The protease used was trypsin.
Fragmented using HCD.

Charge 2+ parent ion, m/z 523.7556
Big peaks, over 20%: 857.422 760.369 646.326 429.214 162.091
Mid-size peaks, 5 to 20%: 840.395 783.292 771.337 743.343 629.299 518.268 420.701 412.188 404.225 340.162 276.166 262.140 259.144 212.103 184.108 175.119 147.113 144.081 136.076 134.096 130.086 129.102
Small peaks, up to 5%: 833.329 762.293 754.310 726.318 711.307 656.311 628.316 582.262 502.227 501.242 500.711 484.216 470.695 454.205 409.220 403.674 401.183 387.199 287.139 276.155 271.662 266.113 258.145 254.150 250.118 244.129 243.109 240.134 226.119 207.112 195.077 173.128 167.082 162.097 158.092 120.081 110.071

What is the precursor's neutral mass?
From (m/z − 1.00728) × 2 we get 1045.497 Da.

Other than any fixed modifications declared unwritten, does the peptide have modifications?
Yes, namely acetylation on the N-terminus.

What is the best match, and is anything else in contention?
(ac)-FPNQNQTR, probability 0.99

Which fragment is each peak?
175.12 -> y1, 276.17 -> y2, 404.23 -> y3, 518.27 -> y4, 646.33 -> y5, 760.37 -> y6, 857.42 -> y7, 429.21 -> y7^2, 287.14 -> b2, 401.18 -> b3, 771.34 -> b6, 158.09 -> y1-NH3, 387.20 -> y3-NH3, 501.24 -> y4-NH3, 628.32 -> y5-H2O, 629.30 -> y5-NH3, 743.34 -> y6-NH3, 840.40 -> y7-NH3, 420.70 -> y7-NH3^2, 754.31 -> b6-NH3, 162.09 -> a1, 259.14 -> a2, 184.11 -> internal PN-CO, 212.10 -> internal PN, 243.11 -> internal NQ, 340.16 -> internal PNQ, 454.21 -> internal PNQN, 582.26 -> internal PNQNQ, 120.08 -> immonium F

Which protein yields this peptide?
Cytochrome c oxidase subunit 6B1 (COX6B1, P14854), residues 21 to 28.

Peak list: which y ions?
y1, y2, y3, y4, y5, y6 and y7.